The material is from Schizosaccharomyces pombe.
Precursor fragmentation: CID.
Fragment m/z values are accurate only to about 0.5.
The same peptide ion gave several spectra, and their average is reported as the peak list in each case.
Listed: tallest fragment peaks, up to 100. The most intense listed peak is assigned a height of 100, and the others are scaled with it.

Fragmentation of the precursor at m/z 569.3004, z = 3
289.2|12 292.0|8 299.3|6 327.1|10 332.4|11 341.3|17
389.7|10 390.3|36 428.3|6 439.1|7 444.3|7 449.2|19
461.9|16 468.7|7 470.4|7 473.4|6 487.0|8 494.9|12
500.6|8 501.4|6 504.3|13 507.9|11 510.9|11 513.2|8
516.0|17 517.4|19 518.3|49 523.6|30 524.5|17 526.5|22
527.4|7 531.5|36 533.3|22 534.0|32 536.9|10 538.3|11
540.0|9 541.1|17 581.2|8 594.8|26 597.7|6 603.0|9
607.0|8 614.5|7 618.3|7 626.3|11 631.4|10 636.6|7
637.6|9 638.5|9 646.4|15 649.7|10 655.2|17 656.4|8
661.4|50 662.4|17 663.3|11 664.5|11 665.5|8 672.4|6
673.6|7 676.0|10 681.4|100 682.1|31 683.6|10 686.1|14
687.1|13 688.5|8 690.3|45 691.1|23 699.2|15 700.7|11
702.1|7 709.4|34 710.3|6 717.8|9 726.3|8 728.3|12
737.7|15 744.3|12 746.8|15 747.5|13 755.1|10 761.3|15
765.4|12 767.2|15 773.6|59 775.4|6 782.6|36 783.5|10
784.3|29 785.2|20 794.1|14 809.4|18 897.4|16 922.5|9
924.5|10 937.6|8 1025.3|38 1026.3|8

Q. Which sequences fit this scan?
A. AAALTNLELQYQTNR 0.99

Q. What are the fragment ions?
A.
mz,ion
289.2,y2
327.1,b4
390.3,y3
428.3,b5
461.9,y7^2+
518.3,y4
526.5,y8^2+
594.8,b11^2+
681.4,y5
690.3,y11^2+
709.4,b13^2+
782.6,y13^2+
784.3,b8
809.4,y6
897.4,b9
922.5,y7